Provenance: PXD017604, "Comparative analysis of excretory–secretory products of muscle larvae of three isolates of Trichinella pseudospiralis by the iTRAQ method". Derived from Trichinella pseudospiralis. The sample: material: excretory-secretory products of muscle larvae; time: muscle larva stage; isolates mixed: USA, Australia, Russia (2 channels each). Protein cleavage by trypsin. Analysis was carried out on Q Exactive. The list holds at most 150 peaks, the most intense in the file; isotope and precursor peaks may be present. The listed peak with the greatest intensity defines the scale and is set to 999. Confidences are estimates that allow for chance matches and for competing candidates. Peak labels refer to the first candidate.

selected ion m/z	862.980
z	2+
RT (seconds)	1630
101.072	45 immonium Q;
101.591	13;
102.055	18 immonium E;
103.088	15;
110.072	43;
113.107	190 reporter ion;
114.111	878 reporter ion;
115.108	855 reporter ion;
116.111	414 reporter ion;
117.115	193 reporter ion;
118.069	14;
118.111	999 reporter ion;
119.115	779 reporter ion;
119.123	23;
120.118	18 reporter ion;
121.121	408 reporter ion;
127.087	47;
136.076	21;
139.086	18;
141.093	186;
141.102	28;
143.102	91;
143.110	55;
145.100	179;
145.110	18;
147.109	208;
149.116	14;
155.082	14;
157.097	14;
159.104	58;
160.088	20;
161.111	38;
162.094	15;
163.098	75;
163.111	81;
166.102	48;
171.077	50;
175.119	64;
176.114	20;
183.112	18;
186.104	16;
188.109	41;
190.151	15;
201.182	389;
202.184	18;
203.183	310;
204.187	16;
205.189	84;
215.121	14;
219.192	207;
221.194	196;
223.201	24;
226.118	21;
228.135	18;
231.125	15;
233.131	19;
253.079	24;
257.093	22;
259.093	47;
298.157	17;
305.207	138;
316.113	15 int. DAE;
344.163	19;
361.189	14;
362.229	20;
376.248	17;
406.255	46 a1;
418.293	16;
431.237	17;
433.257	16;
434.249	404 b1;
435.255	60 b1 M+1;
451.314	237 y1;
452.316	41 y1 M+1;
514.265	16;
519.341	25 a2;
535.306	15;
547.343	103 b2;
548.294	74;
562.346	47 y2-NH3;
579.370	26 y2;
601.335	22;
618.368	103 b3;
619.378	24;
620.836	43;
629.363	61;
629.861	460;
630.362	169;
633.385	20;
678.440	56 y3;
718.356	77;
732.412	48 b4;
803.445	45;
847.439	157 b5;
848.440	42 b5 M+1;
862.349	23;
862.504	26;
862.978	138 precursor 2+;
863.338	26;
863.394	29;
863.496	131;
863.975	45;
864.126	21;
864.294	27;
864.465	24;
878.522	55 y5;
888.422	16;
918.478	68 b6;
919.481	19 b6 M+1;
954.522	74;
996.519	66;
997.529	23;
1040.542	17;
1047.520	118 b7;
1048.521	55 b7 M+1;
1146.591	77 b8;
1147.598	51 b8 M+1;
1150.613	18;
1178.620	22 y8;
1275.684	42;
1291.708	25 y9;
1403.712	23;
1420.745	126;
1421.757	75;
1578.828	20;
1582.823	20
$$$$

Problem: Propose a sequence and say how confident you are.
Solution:
1) (+304.21)-ELANDAEVQK(+304.21) (prob. 99%)

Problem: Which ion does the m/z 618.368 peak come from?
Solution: Ion b3 is the peak at m/z 618.368: the first 3 residues (ELA), charge 1+.